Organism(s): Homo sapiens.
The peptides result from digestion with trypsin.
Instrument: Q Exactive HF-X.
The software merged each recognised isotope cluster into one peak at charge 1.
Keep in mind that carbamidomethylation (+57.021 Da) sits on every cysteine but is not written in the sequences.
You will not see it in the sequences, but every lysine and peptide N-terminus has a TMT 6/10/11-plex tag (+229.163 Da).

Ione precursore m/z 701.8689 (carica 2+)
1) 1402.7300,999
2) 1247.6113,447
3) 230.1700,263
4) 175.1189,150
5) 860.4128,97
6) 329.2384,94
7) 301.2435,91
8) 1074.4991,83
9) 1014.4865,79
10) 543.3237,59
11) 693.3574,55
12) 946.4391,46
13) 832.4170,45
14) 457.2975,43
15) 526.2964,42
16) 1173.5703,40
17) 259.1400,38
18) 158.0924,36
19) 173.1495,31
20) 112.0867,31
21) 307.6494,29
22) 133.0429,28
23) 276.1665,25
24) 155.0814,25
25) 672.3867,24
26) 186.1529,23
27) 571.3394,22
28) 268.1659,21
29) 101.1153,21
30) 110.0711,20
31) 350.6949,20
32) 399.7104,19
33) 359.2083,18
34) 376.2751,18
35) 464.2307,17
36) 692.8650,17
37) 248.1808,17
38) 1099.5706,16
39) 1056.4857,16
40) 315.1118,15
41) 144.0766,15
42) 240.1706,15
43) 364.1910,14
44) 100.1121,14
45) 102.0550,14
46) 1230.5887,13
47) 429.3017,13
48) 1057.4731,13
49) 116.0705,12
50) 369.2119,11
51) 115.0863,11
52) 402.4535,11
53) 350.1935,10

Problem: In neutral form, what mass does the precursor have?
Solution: 1401.723 Da, from (m/z − 1.00728) × 2.

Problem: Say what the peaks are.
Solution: 175.1189 -> y1 +R | 276.1665 -> y2 +T | 543.3237 -> y5 +PGI | 946.4391 -> y8 +NEC | 1074.4991 -> y9 +Q | 329.2384 -> b1 +V | 457.2975 -> b2 +Q | 571.3394 -> b3 +N | 860.4128 -> b5 +EC | 1014.4865 -> b7 +PG | 158.0924 -> y1-NH3 | 259.1400 -> y2-NH3 | 526.2964 -> y5-NH3 | 1056.4857 -> y9-H2O | 1057.4731 -> y9-NH3 | 301.2435 -> a1 | 429.3017 -> a2 | 832.4170 -> a5 | 692.8650 -> precursor-H2O++ | 693.3574 -> precursor-NH3++ | 1402.7300 -> precursor | 268.1659 -> int PGI | 315.1118 -> int CPG | 369.2119 -> int PGIT | 102.0550 -> imm. E | 112.0867 -> imm. R-NH3 | 133.0429 -> imm. C(cam) | 230.1700 -> intact tag

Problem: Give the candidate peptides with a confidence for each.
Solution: VQNECPGITR [confident]

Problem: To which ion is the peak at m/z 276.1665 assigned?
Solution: mz=276.1665; ion=y2; description=the last 2 residues (TR), charge 1+

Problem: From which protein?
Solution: Carboxypeptidase N catalytic chain (CPN1, P15169), residues 38 to 47.

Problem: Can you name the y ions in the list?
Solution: y1, y2, y5, y8 and y9.

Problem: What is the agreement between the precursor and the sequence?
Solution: The calculated m/z equals 701.8691; accordingly, the error equals -0.4 ppm.